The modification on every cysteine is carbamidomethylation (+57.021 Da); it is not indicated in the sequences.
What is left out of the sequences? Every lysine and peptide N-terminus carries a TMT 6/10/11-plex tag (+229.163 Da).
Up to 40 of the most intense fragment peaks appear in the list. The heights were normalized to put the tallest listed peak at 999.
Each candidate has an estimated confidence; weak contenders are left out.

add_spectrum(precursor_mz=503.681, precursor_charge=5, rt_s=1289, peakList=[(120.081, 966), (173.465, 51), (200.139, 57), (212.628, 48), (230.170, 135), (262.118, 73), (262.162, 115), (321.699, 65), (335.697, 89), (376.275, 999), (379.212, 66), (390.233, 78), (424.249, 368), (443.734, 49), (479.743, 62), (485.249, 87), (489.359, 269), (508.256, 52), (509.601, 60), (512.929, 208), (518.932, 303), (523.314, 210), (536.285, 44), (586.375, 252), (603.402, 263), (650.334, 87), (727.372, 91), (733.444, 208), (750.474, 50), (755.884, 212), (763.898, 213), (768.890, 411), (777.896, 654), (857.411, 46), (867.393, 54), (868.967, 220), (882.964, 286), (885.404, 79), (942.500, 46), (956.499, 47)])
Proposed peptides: {"GHVFSEEQRPGTPLFNIK": "firm"}
Modified residues: only the fixed ones
Monoisotopic mass: 2513.3796 Da
Matched intensity: 81%
Bond coverage: 13 of 17
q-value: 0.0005
From protein: Elongation factor 2 (CTHT_0033570, G0S5T7)
Taxon: Chaetomium thermophilum
Precursor neutral mass: 2513.369 Da
Assigned peaks: 120.081: F immonium, 212.628: b2++, 230.170: cleaved tag, 262.118: int(FN), 262.162: b3++, 335.697: b4++, 376.275: y1+, 379.212: b5++, 424.249: b2+, 443.734: b6++, 485.249: b11+++, 489.359: y2+, 508.256: b7++, 518.932: b12+++, 523.314: b3+, 586.375: y3-NH3+, 603.402: y3+, 650.334: b9++, 727.372: b11++, 733.444: y4-NH3+, 750.474: y4+, 768.890: b12-H2O++, 777.896: b12++, 882.964: b14++, 956.499: b15++

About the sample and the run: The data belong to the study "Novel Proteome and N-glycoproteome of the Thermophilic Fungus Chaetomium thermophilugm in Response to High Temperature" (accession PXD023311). Sample origin: Thermochaetoides thermophila. Sample conditions: strain: CGMCC 3.17990; material: mycelium; medium: CCM medium; time: 3 days growth; temperature: 30, 50 and 55 °C mixed in one TMT set; fraction: 16. The digest was prepared with trypsin. The mass spectrometer used was Q Exactive Plus, with HCD as the fragmentation method.